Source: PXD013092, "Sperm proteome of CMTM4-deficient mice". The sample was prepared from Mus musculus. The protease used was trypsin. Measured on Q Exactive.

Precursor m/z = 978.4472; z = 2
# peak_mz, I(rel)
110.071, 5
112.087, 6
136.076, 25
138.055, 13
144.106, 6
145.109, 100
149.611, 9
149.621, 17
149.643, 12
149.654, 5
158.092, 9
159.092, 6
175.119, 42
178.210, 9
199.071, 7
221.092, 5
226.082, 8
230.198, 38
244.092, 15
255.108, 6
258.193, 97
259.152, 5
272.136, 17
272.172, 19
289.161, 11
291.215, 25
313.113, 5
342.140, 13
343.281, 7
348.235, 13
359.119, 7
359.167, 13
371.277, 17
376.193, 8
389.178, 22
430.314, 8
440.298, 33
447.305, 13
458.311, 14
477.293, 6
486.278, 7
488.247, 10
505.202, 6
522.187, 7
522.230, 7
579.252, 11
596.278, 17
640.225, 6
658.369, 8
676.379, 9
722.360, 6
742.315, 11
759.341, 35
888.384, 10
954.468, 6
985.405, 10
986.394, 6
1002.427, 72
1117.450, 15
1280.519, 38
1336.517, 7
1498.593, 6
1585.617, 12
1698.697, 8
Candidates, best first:
#1 [iTRAQ4plex]-LISW[Dioxidation]YDNEYGYSNR, 0.90
Modifications: an iTRAQ 4-plex tag on the N-terminus and dioxidation on W4 | Molecular formula: C85[13C]3H122N21[15N]O29 | Theoretical neutral mass: 1954.8819 Da | Error: -1.1 ppm | Explained intensity: 74% | Bond coverage: 12 of 13 | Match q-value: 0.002 | Measured neutral mass: 1954.880 Da
Labelled peaks: 112.087 (immonium R-NH3) | 136.076 (immonium Y) | 145.109 (tag ion) | 158.092 (y1-NH3) | 159.092 (immonium W) | 175.119 (y1) | 221.092 (internal YG) | 226.082 (internal NE-H2O) | 230.198 (a1) | 244.092 (internal NE) | 258.193 (b1) | 272.136 (y2-NH3) | 289.161 (y2) | 343.281 (a2) | 359.119 (internal DNE) | 359.167 (y3-NH3) | 371.277 (b2) | 376.193 (y3) | 430.314 (a3) | 440.298 (b3-H2O) | 458.311 (b3) | 522.230 (y4-NH3) | 579.252 (y5-NH3) | 596.278 (y5) | 658.369 (b4-H2O) | 676.379 (b4) | 742.315 (y6-NH3) | 759.341 (y6) | 888.384 (y7) | 954.468 (b6) | 985.405 (y8-NH3) | 1002.427 (y8) | 1117.450 (y9) | 1280.519 (y10) | 1498.593 (y11) | 1585.617 (y12) | 1698.697 (y13)